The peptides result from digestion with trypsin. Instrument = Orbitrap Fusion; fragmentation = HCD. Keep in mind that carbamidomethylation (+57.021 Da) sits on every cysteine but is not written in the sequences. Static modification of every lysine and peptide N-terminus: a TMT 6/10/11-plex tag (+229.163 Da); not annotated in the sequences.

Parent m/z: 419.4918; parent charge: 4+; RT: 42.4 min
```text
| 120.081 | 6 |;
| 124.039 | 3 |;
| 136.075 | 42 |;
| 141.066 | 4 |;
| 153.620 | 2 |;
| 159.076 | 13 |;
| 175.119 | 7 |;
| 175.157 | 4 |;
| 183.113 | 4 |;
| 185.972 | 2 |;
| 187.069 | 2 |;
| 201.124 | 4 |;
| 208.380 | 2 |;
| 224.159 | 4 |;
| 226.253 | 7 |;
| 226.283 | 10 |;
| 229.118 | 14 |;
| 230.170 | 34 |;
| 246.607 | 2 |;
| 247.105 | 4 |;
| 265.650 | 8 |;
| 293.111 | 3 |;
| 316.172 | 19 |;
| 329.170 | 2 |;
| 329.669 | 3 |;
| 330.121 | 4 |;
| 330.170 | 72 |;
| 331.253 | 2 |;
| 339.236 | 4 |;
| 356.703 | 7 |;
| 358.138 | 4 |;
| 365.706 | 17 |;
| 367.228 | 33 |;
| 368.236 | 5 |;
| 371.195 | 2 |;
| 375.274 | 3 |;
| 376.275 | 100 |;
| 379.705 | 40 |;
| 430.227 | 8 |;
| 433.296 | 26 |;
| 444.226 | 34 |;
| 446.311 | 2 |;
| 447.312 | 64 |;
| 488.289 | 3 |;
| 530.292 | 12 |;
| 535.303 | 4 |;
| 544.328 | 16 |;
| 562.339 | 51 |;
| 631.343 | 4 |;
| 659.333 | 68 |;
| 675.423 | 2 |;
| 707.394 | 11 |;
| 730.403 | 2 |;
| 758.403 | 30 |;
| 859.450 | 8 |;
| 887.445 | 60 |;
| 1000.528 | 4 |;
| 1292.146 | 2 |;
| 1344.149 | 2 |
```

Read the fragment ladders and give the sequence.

For the precursor at m/z 419.4918 in charge state 4+, the neutral mass is 1673.938 Da.

y series from the C-terminal end, starting value H2O + H+ (19.018):
y1 376.275: +357.257 = K(+229.16)
y2 447.312: +71.037 = A
y3 562.339: +115.027 = D
y4 675.423: +113.084 = L/I
Gap from the last y ion to MH+: 999.52 = residues not identified by this step

Reading from the N-terminal end, the b series starts at a proton (1.007):
b1 367.228: +366.221 = H with the terminal +229.16
b2 530.292: +163.064 = Y
b3 659.333: +129.041 = E
b4 758.403: +99.070 = V
b5 887.445: +129.042 = E
b6 1000.528: +113.083 = L/I

Sequence matched: HYEVEILDAK (theoretical mass 1673.939 Da). Telling L from I takes more than these masses.

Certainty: very strong
Fragment annotation: 376.275 y1, 447.312 y2, 224.159 y2^2+, 562.339 y3, 675.423 y4, 367.228 b1, 530.292 b2, 265.650 b2^2+, 659.333 b3, 330.170 b3^2+, 758.403 b4, 379.705 b4^2+, 887.445 b5, 444.226 b5^2+, 1000.528 b6, 544.328 y3-H2O, 339.236 a1, 631.343 a3, 730.403 a4, 859.450 a5, 159.076 int DA-CO, 187.069 int DA, 201.124 int EV-CO, 229.118 int EV, 293.111 int YE, 136.075 immonium Y, 230.170 whole tag